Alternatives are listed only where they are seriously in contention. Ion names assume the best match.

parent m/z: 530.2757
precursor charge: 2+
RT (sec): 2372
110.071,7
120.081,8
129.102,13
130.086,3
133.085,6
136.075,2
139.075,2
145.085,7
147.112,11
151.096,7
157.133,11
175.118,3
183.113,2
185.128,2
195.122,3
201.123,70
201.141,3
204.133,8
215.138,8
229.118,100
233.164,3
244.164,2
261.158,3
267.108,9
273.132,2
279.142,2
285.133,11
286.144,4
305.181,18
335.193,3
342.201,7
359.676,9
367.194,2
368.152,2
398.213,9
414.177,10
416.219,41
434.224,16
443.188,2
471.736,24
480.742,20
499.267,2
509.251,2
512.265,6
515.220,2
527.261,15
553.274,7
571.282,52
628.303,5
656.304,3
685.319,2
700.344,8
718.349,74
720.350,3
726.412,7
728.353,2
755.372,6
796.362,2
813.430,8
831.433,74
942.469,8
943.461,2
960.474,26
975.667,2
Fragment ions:
- y1, 147.112
- y2, 204.133
- y3, 305.181
- y4, 434.224
- y5, 571.282
- y5 2+, 286.144
- y6, 718.349
- y6 2+, 359.676
- y7, 831.433
- y7 2+, 416.219
- y8, 960.474
- y8 2+, 480.742
- b2, 229.118
- b3, 342.201
- b6, 755.372
- y1-H2O, 129.102
- y1-NH3, 130.086
- y5-H2O, 553.274
- y6-H2O, 700.344
- y7-H2O, 813.430
- y8-H2O, 942.469
- y8-H2O 2+, 471.736
- a2, 201.123
- internal-IF-CO, 233.164
- internal-IF, 261.158
- internal-HE, 267.108
- internal-FH, 285.133
- internal-HET, 368.152
- internal-FHE, 414.177
- internal-FHET, 515.220
- internal-EIFH, 527.261
- imm H, 110.071
- imm F, 120.081
Match: VEIFHETGK
Est. probability: 0.99
Mods: none
Elemental formula: C48H74N12O15
Bonds covered: 8 of 8
Species: Homo sapiens

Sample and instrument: Taxon: Homo sapiens. Protease for the digest: trypsin. MS/MS fragmentation: HCD.